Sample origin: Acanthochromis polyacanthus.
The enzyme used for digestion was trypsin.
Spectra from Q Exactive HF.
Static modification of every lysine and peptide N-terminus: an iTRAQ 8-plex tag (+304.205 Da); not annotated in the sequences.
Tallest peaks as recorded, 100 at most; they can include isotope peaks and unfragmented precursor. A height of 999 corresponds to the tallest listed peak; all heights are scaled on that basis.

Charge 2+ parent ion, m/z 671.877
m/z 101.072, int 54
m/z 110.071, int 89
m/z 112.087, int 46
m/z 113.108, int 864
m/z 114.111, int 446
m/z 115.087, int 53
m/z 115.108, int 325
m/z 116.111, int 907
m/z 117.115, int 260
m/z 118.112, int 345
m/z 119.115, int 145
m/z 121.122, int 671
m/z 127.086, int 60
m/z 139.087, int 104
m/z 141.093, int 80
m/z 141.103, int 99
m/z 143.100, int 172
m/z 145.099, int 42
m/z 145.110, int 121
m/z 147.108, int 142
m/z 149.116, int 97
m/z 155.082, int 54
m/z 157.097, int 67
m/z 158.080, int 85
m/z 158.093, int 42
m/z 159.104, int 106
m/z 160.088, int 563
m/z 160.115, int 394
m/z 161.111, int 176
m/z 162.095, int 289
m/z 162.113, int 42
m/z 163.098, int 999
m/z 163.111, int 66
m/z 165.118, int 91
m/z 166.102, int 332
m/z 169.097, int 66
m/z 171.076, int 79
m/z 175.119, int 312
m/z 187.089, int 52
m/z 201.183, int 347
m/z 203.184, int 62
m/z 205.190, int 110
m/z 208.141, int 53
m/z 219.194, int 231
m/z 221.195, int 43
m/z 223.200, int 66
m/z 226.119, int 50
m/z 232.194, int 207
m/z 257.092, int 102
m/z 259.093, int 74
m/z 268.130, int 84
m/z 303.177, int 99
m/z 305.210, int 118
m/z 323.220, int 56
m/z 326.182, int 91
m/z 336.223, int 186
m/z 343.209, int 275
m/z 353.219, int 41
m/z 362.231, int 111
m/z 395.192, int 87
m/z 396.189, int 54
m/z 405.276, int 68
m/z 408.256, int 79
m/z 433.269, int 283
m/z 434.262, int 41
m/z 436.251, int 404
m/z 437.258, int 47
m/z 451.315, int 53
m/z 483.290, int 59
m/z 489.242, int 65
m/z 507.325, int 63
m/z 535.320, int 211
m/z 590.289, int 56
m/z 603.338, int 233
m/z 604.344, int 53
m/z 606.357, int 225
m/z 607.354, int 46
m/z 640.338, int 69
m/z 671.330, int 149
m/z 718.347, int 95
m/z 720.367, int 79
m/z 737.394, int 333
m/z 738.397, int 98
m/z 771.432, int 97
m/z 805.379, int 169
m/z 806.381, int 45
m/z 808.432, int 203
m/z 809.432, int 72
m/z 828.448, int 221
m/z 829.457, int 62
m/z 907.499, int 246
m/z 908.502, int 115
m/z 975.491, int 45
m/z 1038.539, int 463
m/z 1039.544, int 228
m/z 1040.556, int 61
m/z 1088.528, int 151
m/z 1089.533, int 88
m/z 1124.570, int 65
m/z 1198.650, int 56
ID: MVAPPAEPAR 0.99
PTMs: only the fixed ones; Chemical formula: C52[13C]7H99N16[15N]O16S; Explained intensity: 43%; Bonds covered: 6 of 9; Measured neutral mass: 1341.739 Da
Explained peaks:
m/z 112.087: imm(R-NH3)
m/z 113.108: tag reporter
m/z 114.111: tag reporter
m/z 115.108: tag reporter
m/z 116.111: tag reporter
m/z 117.115: tag reporter
m/z 118.112: tag reporter
m/z 119.115: tag reporter
m/z 121.122: tag reporter
m/z 158.093: y1-NH3
m/z 175.119: y1
m/z 305.210: tag ion
m/z 326.182: y3-NH3
m/z 343.209: y3
m/z 395.192: internal PPAE
m/z 408.256: a1
m/z 436.251: b1
m/z 437.258: b1 isotope
m/z 507.325: a2
m/z 535.320: b2
m/z 606.357: b3
m/z 640.338: y6
m/z 720.367: y7-NH3
m/z 737.394: y7
m/z 738.397: y7 isotope
m/z 808.432: y8
m/z 809.432: y8 isotope
m/z 907.499: y9
m/z 908.502: y9 isotope